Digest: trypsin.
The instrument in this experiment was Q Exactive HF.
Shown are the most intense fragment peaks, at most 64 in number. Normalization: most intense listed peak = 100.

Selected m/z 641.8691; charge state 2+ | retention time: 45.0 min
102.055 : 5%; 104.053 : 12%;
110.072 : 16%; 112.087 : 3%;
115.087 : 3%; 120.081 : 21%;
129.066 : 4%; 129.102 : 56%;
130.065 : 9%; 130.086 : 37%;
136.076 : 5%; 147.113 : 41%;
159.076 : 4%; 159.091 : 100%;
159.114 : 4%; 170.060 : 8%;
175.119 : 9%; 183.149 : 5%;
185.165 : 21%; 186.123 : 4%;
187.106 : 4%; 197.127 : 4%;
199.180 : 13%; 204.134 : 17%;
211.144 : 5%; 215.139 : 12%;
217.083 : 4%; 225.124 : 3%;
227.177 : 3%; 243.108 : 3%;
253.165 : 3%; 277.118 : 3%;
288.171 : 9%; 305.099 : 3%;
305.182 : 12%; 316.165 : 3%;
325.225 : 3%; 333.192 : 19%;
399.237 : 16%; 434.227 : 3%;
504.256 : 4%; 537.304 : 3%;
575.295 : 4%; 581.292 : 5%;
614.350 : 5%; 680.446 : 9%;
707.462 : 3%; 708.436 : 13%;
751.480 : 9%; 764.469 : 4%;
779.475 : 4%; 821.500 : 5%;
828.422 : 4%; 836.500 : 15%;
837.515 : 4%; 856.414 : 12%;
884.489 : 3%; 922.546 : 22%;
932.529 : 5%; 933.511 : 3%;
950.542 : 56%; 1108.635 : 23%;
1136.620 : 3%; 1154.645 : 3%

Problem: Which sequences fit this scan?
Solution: EIRPLVAGNWK - 99%

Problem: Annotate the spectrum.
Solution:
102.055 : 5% [a1]; 104.053 : 12% [?];
110.072 : 16% [?]; 112.087 : 3% [imm. R-NH3];
115.087 : 3% [?]; 120.081 : 21% [?];
129.066 : 4% [int AG]; 129.102 : 56% [y1-H2O];
130.065 : 9% [?]; 130.086 : 37% [y1-NH3];
136.076 : 5% [?]; 147.113 : 41% [y1];
159.076 : 4% [?]; 159.091 : 100% [imm. W];
159.114 : 4% [?]; 170.060 : 8% [?];
175.119 : 9% [?]; 183.149 : 5% [int PL-CO];
185.165 : 21% [?]; 186.123 : 4% [?];
187.106 : 4% [?]; 197.127 : 4% [?];
199.180 : 13% [?]; 204.134 : 17% [?];
211.144 : 5% [int PL]; 215.139 : 12% [a2];
217.083 : 4% [?]; 225.124 : 3% [b2-H2O];
227.177 : 3% [?]; 243.108 : 3% [int AGN];
253.165 : 3% [?]; 277.118 : 3% [?];
288.171 : 9% [?]; 305.099 : 3% [?];
305.182 : 12% [?]; 316.165 : 3% [y2-NH3];
325.225 : 3% [?]; 333.192 : 19% [y2];
399.237 : 16% [b3]; 434.227 : 3% [?];
504.256 : 4% [y4]; 537.304 : 3% [?];
575.295 : 4% [y5]; 581.292 : 5% [?];
614.350 : 5% [?]; 680.446 : 9% [a6];
707.462 : 3% [?]; 708.436 : 13% [b6];
751.480 : 9% [a7]; 764.469 : 4% [?];
779.475 : 4% [b7]; 821.500 : 5% [?];
828.422 : 4% [?]; 836.500 : 15% [b8];
837.515 : 4% [?]; 856.414 : 12% [?];
884.489 : 3% [y8]; 922.546 : 22% [a9];
932.529 : 5% [b9-H2O]; 933.511 : 3% [b9-NH3];
950.542 : 56% [b9]; 1108.635 : 23% [?];
1136.620 : 3% [b10]; 1154.645 : 3% [?]